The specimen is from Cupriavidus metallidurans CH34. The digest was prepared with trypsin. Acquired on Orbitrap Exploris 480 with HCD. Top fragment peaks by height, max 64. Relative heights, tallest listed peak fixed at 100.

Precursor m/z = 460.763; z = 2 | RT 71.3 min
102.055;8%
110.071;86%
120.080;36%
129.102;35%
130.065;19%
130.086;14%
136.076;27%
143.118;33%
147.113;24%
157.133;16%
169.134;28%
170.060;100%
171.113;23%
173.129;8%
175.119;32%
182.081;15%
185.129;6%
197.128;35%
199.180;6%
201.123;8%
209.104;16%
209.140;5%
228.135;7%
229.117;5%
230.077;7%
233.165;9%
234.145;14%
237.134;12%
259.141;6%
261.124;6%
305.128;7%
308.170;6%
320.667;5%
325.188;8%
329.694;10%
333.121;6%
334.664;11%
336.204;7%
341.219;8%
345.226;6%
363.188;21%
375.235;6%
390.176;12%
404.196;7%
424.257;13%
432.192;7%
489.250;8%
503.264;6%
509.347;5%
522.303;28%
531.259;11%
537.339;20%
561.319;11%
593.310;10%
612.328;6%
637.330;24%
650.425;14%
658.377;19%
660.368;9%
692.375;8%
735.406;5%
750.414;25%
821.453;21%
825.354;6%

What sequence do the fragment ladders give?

The precursor appears at m/z 460.763 with charge 2+; its neutral mass is 919.511 Da.

y ladder from the C-terminus, baseline water + proton = 19.018:
y1 175.119: +156.101 = R
y3 375.235: +200.116 = perhaps L/I + S, or T + V (order unknown)
y4 522.303: +147.068 = F
y5 637.330: +115.027 = D
y6 750.414: +113.084 = L/I
y7 821.453: +71.039 = A
Subtracting the last y ion from MH+: 99.07 = V

What the steps support is VALDF[gap 200.116]R; they leave the rest open. Read L as L or I.

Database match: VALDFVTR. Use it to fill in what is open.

- VT: calculated 200.116, observed 200.116
Whole peptide: calculated 919.513 Da, measured 919.511.

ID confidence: 0.99
Labelled peaks: imm F (120.08); a2 (143.12); b2 (171.11); y1 (175.12); y2-NH3 (259.14); y3 (375.24); y4 (522.30); y5 (637.33); y6 (750.41); y7 (821.45)